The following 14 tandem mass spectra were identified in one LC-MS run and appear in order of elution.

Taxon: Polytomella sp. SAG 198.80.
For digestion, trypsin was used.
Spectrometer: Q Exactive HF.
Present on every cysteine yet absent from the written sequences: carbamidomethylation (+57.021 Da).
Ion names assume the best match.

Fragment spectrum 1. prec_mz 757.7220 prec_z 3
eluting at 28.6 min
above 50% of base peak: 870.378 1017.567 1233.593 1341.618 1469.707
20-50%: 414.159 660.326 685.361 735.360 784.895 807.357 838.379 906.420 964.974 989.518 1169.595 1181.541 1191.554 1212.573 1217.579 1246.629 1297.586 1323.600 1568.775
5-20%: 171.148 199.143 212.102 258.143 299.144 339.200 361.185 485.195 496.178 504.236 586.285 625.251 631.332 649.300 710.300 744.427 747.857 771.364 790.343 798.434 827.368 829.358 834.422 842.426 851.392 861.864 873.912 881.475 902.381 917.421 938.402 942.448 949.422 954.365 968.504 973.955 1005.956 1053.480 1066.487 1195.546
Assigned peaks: [(631.332, "y5"), (744.427, "y6"), (881.475, "y7"), (968.504, "y8"), (1212.573, "y10"), (1341.618, "y11"), (1469.707, "y12"), (735.360, "y12++"), (1568.775, "y13"), (784.895, "y13++"), (834.422, "y14++"), (964.974, "y16++"), (942.448, "b17++"), (258.143, "y2-NH3"), (1195.546, "y10-NH3"), (1323.600, "y11-H2O"), (212.102, "b3-H2O"), (586.285, "b6-H2O"), (685.361, "b7-H2O"), (361.185, "NFV internal")]
Matches:
1. GTAINFVVKEDESHLQDIQK: 0.99
Monoisotopic mass: 2270.1543 Da; Matched intensity: 34%; Source protein: RNA helicase (PPAR00522_LOCUS20516, A0A7S0VIB7)

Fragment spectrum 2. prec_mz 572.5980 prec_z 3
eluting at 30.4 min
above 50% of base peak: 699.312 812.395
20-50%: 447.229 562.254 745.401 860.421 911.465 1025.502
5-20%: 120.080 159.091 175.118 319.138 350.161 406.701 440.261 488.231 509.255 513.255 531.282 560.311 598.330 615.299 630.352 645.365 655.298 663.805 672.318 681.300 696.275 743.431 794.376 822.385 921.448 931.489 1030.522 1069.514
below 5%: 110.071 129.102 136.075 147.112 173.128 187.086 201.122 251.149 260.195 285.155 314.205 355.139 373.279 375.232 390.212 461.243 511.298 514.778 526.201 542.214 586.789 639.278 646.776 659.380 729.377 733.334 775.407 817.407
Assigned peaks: [(175.118, "y1"), (447.229, "y4"), (562.254, "y5"), (699.312, "y6"), (350.161, "y6++"), (812.395, "y7"), (406.701, "y7++"), (911.465, "y8"), (1025.502, "y9"), (513.255, "y9++"), (586.789, "y10++"), (615.299, "y11++"), (672.318, "y12++"), (681.300, "y6-H2O"), (663.805, "y12-NH3++"), (355.139, "b3-H2O"), (526.201, "b5-H2O"), (251.149, "LH internal"), (319.138, "NGF internal"), (110.071, "immonium H"), (120.080, "immonium F"), (159.091, "immonium W")]
Matches:
1. EGWNGFNVLHDNASR: 0.99
Monoisotopic mass: 1714.7812 Da; Matched intensity: 58%; Source protein: 4Fe-4S Mo/W bis-MGD-type domain-containing protein (PPAR00522_LOCUS2517, A0A7S0YAQ0)

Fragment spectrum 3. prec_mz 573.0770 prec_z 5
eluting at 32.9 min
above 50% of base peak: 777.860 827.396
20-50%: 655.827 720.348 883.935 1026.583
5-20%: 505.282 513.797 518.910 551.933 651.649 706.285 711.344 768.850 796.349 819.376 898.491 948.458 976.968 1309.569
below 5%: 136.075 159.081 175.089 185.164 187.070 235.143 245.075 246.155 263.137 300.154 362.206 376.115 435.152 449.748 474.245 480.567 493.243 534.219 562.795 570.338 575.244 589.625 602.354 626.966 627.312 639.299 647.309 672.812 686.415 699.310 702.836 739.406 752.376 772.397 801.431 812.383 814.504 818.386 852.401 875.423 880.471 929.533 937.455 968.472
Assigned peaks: [(246.155, "y2"), (602.354, "y5"), (505.282, "y8++"), (562.795, "y9++"), (627.312, "y10++"), (655.827, "y11++"), (720.348, "y12++"), (480.567, "y12+++"), (777.860, "y13++"), (518.910, "y13+++"), (827.396, "y14++"), (551.933, "y14+++"), (883.935, "y15++"), (589.625, "y15+++"), (948.458, "y16++"), (976.968, "y17++"), (651.649, "y17+++"), (263.137, "b2"), (362.206, "b3"), (493.243, "b4"), (796.349, "b7"), (647.309, "y11-NH3++"), (711.344, "y12-H2O++"), (768.850, "y13-H2O++"), (818.386, "y14-H2O++"), (875.423, "y15-NH3++"), (235.143, "a2"), (187.070, "GE internal"), (245.075, "DE internal"), (300.154, "LGE internal"), (435.152, "MSTD internal"), (136.075, "immonium Y")]
Matches:
1. YVVMSTDLGELVDEGEDNRHKVEAR: 0.99
Monoisotopic mass: 2860.3661 Da; Matched intensity: 73%; Source protein: UspA domain-containing protein (PPAR00522_LOCUS14004, A0A7S0VC41)

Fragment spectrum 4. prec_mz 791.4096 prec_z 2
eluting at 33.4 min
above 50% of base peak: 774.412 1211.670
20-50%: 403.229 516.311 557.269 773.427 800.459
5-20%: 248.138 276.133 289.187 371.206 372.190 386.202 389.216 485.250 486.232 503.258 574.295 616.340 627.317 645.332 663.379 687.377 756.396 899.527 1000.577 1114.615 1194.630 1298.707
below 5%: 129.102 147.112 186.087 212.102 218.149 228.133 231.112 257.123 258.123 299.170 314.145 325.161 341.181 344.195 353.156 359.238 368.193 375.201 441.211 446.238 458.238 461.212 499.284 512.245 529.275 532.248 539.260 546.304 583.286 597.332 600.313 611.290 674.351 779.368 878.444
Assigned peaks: [(359.238, "y3"), (616.340, "y6"), (687.377, "y7"), (800.459, "y8"), (899.527, "y9"), (1000.577, "y10"), (1114.615, "y11"), (1211.670, "y12"), (1298.707, "y13"), (1194.630, "y12-NH3"), (597.332, "y12-H2O++")]
Matches:
1. EGPSPNTVIAAADLAR: 0.99
Monoisotopic mass: 1580.8158 Da; Matched intensity: 27%; Source protein: Bifunctional lysine-specific demethylase and histidyl-hydroxylase (PPAR00522_LOCUS12460, A0A7S0V8B5)

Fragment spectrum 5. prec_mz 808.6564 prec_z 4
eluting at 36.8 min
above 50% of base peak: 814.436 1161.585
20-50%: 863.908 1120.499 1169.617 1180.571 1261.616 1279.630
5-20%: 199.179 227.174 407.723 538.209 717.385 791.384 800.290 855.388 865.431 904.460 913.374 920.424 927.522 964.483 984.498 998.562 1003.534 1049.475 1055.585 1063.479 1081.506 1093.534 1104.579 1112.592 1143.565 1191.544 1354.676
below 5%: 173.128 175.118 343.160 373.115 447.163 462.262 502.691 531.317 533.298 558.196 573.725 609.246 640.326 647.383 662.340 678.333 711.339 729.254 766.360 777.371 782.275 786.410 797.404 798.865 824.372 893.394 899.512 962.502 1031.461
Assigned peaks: [(175.118, "y1"), (531.317, "y4"), (717.385, "y6"), (814.436, "y7"), (407.723, "y7++"), (927.522, "y8"), (998.562, "y9"), (1112.592, "y10"), (1169.617, "y11"), (863.908, "y16++"), (227.174, "b2"), (797.404, "y7-NH3"), (855.388, "y16-NH3++"), (199.179, "a2"), (373.115, "PCD internal"), (558.196, "PCDGQ internal"), (640.326, "PGEEVK internal")]
Matches:
1. ILVSGLWNAHVDTVPCDGQGNALPGEEVKR: 0.90
Monoisotopic mass: 3230.6142 Da; Matched intensity: 38%; Source protein: Oxysterol-binding protein (PPAR00522_LOCUS22186, A0A7S0VRR3)

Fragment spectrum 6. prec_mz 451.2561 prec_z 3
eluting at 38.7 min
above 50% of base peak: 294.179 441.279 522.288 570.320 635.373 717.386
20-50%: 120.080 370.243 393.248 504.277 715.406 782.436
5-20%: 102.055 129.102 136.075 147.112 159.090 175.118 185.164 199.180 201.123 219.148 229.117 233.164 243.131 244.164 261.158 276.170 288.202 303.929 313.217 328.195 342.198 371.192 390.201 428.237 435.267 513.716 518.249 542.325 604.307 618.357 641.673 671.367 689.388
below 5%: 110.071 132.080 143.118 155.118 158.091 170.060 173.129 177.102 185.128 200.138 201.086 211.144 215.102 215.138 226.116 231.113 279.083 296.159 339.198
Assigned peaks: [(147.112, "y1"), (294.179, "y2"), (393.248, "y3"), (522.288, "y4"), (635.373, "y5"), (782.436, "y6"), (200.138, "b2"), (370.243, "b4"), (441.279, "b5"), (570.320, "b6"), (717.386, "b7"), (129.102, "y1-H2O"), (276.170, "y2-H2O"), (504.277, "y4-H2O"), (542.325, "a6"), (185.128, "AI internal"), (201.086, "AE internal"), (201.123, "EV-CO internal"), (215.138, "IE-CO internal"), (229.117, "EV internal"), (233.164, "FI-CO internal"), (243.131, "IE internal"), (261.158, "FI internal"), (342.198, "IEV internal"), (371.192, "IGAE internal"), (390.201, "EFI internal"), (102.055, "immonium E"), (120.080, "immonium F")]
Matches:
1. KAIGAEFIEVFK: 0.99
Monoisotopic mass: 1350.7547 Da; Matched intensity: 73%; Source protein: GMP synthase [glutamine-hydrolyzing] (PPAR00522_LOCUS17703, A0A7S0YS74)

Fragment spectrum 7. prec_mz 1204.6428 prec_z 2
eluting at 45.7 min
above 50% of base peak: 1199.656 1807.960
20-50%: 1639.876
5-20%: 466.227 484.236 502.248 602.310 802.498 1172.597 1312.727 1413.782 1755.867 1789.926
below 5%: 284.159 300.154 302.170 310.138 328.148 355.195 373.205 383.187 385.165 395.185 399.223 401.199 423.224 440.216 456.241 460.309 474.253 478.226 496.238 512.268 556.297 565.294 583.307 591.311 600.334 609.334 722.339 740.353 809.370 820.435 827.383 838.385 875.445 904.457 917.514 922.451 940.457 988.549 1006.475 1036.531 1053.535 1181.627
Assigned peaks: [(460.309, "y4"), (802.498, "y7"), (917.514, "y8"), (988.549, "y9"), (1199.656, "y11"), (600.334, "y11++"), (1312.727, "y12"), (1413.782, "y13"), (1639.876, "y15"), (820.435, "y15++"), (1807.960, "y17"), (302.170, "b3"), (373.205, "b4"), (502.248, "b5"), (1181.627, "y11-H2O"), (1789.926, "y17-H2O"), (284.159, "b3-H2O"), (355.195, "b4-H2O"), (484.236, "b5-H2O"), (583.307, "b6-H2O"), (474.253, "a5"), (300.154, "VAE internal"), (310.138, "PET-H2O internal"), (328.148, "PET internal"), (399.223, "VAEV internal"), (401.199, "TVAE internal"), (496.238, "PAPET internal")]
Matches:
1. TTVAEVPAPETIPNADQTLSLIK: 0.99
Monoisotopic mass: 2407.2846 Da; Matched intensity: 79%; Source protein: Nitroreductase domain-containing protein (PPAR00522_LOCUS21423, A0A7S0VSV4)

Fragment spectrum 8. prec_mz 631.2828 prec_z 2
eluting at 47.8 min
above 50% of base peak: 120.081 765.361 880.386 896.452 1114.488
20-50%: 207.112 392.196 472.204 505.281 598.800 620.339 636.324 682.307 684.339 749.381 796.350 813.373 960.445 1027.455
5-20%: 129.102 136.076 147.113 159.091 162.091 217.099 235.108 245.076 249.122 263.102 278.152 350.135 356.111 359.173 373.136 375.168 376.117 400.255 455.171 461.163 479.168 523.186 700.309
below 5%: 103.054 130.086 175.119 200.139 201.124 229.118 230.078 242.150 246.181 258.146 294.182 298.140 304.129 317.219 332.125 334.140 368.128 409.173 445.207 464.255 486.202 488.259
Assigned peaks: [(147.113, "y1"), (278.152, "y2"), (392.196, "y3"), (505.281, "y4"), (636.324, "y5"), (765.361, "y6"), (880.386, "y7"), (1027.455, "y8"), (1114.488, "y9"), (235.108, "b2"), (129.102, "y1-H2O"), (130.086, "y1-NH3"), (375.168, "y3-NH3"), (488.259, "y4-NH3"), (217.099, "b2-H2O"), (207.112, "a2"), (245.076, "DE internal"), (263.102, "FD internal"), (332.125, "SFD-H2O internal"), (350.135, "SFD internal"), (359.173, "MLN internal"), (376.117, "DEM internal"), (523.186, "FDEM internal"), (120.081, "immonium F")]
Matches:
1. FSFDEMLNMK: 0.99
Monoisotopic mass: 1260.5519 Da; Matched intensity: 54%; Source protein: arginine--tRNA ligase (PPAR00522_LOCUS6574, A0A6U0UU46)

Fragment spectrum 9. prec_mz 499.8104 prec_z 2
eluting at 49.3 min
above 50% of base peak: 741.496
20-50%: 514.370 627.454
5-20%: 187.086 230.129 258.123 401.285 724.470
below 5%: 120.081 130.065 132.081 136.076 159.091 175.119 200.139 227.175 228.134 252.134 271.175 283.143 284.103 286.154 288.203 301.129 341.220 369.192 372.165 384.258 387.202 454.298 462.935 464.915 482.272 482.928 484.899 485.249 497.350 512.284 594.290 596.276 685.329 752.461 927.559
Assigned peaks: [(175.119, "y1"), (288.203, "y2"), (401.285, "y3"), (514.370, "y4"), (627.454, "y5"), (741.496, "y6"), (258.123, "b2"), (372.165, "b3"), (485.249, "b4"), (271.175, "y2-NH3"), (384.258, "y3-NH3"), (724.470, "y6-NH3"), (230.129, "a2"), (200.139, "NI-CO internal"), (227.175, "IL internal"), (228.134, "NI internal"), (301.129, "WN internal"), (341.220, "NIL internal"), (454.298, "NILL internal"), (159.091, "immonium W")]
Matches:
1. AWNILLLR: 0.99
Monoisotopic mass: 997.6073 Da; Matched intensity: 80%; Source protein: UDP-glucose 4-epimerase (PPAR00522_LOCUS15270, A0A7S0YIF0)

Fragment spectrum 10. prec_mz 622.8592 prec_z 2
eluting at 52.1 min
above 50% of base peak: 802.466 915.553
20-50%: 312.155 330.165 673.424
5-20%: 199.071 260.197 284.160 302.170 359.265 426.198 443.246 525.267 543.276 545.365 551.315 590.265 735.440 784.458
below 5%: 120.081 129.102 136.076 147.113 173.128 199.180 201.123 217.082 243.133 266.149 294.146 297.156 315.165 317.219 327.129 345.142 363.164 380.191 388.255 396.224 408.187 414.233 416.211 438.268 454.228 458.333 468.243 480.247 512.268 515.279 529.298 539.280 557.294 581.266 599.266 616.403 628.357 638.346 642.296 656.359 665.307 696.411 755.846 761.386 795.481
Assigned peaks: [(147.113, "y1"), (260.197, "y2"), (359.265, "y3"), (458.333, "y4"), (545.365, "y5"), (616.403, "y6"), (673.424, "y7"), (802.466, "y8"), (915.553, "y9"), (217.082, "b2"), (330.165, "b3"), (443.246, "b4"), (129.102, "y1-H2O"), (784.458, "y8-H2O"), (199.071, "b2-H2O"), (312.155, "b3-H2O"), (302.170, "a3"), (173.128, "SL-CO internal"), (201.123, "SL internal"), (243.133, "IE internal"), (315.165, "GASV internal"), (345.142, "EGAS internal")]
Matches:
1. (ac)-SSLIEGASVVLK: 0.99
Monoisotopic mass: 1243.7024 Da; Matched intensity: 66%; Source protein: Sulphur transport domain-containing protein (PPAR00522_LOCUS16368, A0A7S0VCB4)

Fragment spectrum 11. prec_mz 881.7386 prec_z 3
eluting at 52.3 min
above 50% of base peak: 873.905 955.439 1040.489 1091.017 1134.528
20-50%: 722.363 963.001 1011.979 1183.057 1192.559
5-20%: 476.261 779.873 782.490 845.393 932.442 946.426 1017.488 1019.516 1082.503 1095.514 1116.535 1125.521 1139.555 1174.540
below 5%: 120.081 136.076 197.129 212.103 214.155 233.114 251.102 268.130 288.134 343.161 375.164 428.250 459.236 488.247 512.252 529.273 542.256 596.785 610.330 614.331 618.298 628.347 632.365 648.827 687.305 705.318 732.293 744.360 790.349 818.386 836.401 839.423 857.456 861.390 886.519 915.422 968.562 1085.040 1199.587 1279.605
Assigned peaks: [(476.261, "y4"), (632.365, "y5"), (648.827, "y10++"), (722.363, "y11++"), (779.873, "y12++"), (845.393, "y13++"), (873.905, "y14++"), (955.439, "y15++"), (1011.979, "y16++"), (1040.489, "y17++"), (1091.017, "y18++"), (1134.528, "y19++"), (1183.057, "y20++"), (459.236, "y4-NH3"), (857.456, "y7-NH3"), (1017.488, "y8-NH3"), (946.426, "y15-H2O++"), (1082.503, "y18-NH3++"), (1125.521, "y19-H2O++"), (1174.540, "y20-NH3++"), (251.102, "a2"), (343.161, "PSTG internal"), (120.081, "immonium F"), (136.076, "immonium Y")]
Matches:
1. YDPSTGIYGMDFYVCLERPGFR: 0.99
Monoisotopic mass: 2642.1934 Da; Matched intensity: 74%; Source protein: 50S ribosomal protein L5, chloroplastic (PPAR00522_LOCUS14896, A0A7S0V900)
Probably co-isolated: QIFGTVPNVGVFDTAYHQTM(ox)PAHAFMYGLPYNLYEEHK (5+, m/z 881.22): y4 542.256, y5 705.318, y7 932.442, y8 1095.514, y9 1192.559

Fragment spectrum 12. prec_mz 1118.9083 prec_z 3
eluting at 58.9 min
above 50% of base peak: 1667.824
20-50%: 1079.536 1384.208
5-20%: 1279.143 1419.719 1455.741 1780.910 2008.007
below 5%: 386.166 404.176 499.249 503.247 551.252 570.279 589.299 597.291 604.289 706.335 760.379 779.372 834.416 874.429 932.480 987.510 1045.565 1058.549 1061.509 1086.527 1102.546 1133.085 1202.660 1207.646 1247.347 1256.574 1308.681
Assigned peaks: [(706.335, "y6"), (1079.536, "y9"), (1308.681, "y11"), (1455.741, "y12"), (1667.824, "y14"), (834.416, "y14++"), (1780.910, "y15"), (1133.085, "y20++"), (1279.143, "y22++"), (1384.208, "y24++"), (1419.719, "y25++"), (404.176, "b4"), (386.166, "b4-H2O"), (499.249, "b5-H2O"), (570.279, "b6-H2O"), (503.247, "PIYE internal"), (589.299, "PDFTK internal")]
Matches:
1. STNTIAPIYETGVNLLPDFTKPYITTAEER: 0.90
Monoisotopic mass: 3353.7031 Da; Matched intensity: 81%; Source protein: Uncharacterized protein (PPAR00522_LOCUS7871, A0A7S0V118)

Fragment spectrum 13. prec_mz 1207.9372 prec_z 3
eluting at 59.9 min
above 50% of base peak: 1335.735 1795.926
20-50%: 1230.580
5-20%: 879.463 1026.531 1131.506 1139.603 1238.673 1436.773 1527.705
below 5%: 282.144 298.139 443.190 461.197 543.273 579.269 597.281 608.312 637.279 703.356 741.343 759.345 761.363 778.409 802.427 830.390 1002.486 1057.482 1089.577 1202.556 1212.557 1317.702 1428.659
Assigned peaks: [(608.312, "y5"), (778.409, "y7"), (879.463, "y8"), (1026.531, "y9"), (1139.603, "y10"), (1238.673, "y11"), (1335.735, "y12"), (1436.773, "y13"), (1795.926, "y16"), (1131.506, "b11"), (1230.580, "b12"), (1527.705, "b15"), (1317.702, "y12-H2O"), (1212.557, "b12-H2O"), (298.139, "PEA internal"), (461.197, "TPDF internal"), (597.281, "PEAPTT internal")]
Matches:
1. ASLEASEKGEEVPEAPTTPDFTPVLFTGLFQSAR: 0.90
Monoisotopic mass: 3620.7886 Da; Matched intensity: 89%

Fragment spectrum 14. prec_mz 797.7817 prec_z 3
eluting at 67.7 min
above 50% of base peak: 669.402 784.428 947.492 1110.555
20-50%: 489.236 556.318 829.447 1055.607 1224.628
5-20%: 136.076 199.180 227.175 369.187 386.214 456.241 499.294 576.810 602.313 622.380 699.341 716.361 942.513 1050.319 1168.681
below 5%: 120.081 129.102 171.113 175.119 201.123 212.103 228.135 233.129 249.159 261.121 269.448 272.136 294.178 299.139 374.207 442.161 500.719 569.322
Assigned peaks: [(175.119, "y1"), (386.214, "y3"), (499.294, "y4"), (556.318, "y5"), (669.402, "y6"), (784.428, "y7"), (947.492, "y8"), (1110.555, "y9"), (227.175, "b2"), (1055.607, "b9"), (1168.681, "b10"), (272.136, "y2-NH3"), (369.187, "y3-NH3"), (199.180, "a2"), (171.113, "LG internal"), (212.103, "PN internal"), (228.135, "LN internal"), (233.129, "PY-CO internal"), (261.121, "PY internal"), (374.207, "LPY internal"), (442.161, "YYD internal"), (456.241, "LDLN internal"), (489.236, "PYLD internal"), (602.313, "PYLDL internal"), (716.361, "PYLDLN internal"), (136.076, "immonium Y")]
Matches:
1. LILPYLDLNILYYDLGLPNR: 0.99
Monoisotopic mass: 2390.3250 Da; Matched intensity: 81%; Source protein: Isopropylmalate dehydrogenase-like domain-containing protein (PPAR00522_LOCUS9329, A0A7S0V153)